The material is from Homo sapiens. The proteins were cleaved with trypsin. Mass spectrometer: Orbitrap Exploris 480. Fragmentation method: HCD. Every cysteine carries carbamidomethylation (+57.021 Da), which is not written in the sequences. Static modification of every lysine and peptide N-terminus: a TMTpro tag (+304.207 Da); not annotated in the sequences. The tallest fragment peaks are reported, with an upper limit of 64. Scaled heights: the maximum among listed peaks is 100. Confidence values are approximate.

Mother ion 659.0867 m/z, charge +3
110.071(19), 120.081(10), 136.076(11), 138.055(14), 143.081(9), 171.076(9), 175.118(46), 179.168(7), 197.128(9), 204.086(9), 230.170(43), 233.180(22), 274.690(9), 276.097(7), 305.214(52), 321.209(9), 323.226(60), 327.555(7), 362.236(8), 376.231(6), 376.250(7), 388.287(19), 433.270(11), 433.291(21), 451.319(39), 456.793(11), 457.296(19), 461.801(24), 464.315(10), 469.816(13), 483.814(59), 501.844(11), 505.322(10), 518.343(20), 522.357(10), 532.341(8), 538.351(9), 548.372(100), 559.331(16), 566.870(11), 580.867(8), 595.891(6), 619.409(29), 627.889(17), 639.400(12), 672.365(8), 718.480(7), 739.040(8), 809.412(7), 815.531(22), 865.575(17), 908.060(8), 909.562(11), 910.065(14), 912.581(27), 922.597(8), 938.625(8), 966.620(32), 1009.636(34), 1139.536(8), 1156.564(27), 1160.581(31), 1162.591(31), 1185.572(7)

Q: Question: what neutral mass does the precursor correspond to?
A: The neutral mass is 1974.238 Da, from (m/z − 1.00728) × 3.

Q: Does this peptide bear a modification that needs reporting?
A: Modifications to report: none.

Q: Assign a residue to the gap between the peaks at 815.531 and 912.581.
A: Observed difference: 97.050. Matching residue: proline (P). Residue mass: 97.053.

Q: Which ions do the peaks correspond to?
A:
y1 +K	451.32
y2 +P	548.37
y2^2	274.69
y3 +A	619.41
y4 +V	718.48
y5 +P	815.53
y6 +P	912.58
y6^2	456.79
y7 +P	1009.64
y7^2	505.32
b1 +Q	433.27
b2 +K	865.58
b2^2	433.29
b3 +T	966.62
b3^2	483.81
b4^2 +P	532.34
b5^2 +P	580.87
a3	938.63
intact tag	305.21

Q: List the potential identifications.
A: QKTPPPVAPK
Reliability: 0.99

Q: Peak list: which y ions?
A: y1, y2, y3, y4, y5, y6 and y7.

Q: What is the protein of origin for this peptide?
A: Synaptopodin-2 (SYNPO2, Q9UMS6), residues 753 to 762.